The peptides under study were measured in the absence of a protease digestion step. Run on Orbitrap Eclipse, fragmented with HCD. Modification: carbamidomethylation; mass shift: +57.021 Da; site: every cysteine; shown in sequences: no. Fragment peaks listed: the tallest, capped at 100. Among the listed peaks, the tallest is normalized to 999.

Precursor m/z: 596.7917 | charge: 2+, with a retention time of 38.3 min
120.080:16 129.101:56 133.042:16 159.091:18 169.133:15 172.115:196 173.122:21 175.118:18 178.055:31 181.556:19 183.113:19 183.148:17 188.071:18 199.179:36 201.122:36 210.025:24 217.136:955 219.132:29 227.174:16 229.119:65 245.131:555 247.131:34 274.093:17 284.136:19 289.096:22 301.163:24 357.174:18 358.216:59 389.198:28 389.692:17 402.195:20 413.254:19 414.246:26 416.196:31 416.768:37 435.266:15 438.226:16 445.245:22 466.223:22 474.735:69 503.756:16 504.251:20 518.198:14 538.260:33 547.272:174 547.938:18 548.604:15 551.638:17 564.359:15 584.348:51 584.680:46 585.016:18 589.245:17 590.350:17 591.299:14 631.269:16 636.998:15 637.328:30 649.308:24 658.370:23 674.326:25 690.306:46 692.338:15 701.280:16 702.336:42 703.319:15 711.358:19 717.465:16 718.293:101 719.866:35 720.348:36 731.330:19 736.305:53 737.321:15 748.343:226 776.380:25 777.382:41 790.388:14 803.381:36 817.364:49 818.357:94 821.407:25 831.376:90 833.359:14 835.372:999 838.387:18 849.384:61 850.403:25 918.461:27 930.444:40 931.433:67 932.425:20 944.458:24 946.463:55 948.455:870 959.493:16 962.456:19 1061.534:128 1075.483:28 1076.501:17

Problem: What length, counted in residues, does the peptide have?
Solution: Number of residues: 10.

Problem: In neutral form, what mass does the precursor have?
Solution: 1191.569 Da, found by subtracting 1.00728 from the m/z and multiplying the difference by 2.

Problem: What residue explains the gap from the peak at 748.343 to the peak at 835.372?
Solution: Gap of 87.029 observed, consistent with residue mass 87.032 for serine (S).

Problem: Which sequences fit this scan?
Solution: MLISGRCQEV
Confidence in the match: near certain
Lower-ranked matches: none

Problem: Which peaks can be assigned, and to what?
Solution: y_2 (247.131), y_6 (748.343), y_7 (835.372), y_8 (948.455), y_8^2 (474.735), y_9 (1061.534), b_2 (245.131), b_3 (358.216), b_4 (445.245), b_6 (658.370), b_8 (946.463), b_9 (1075.483), b_9^2 (538.260), y_2-H2O (229.119), y_3-H2O (357.174), y_4-NH3 (518.198), y_7-H2O (817.364), y_7-NH3 (818.357), y_8-H2O (930.444), y_8-NH3 (931.433), y_8-NH3^2 (466.223), a_2 (217.136), a_8 (918.461), int IS-H2O (183.113), int LI-CO (199.179), int IS (201.122), int LI (227.174), int CQ (289.096), int SGR (301.163), int ISGR (414.246), imm C(cam) (133.042)

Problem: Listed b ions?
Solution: b2, b3, b4, b6, b8 and b9.

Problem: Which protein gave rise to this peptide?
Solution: Lipocalin-1 (LCN1, P31025), residues 73 to 82.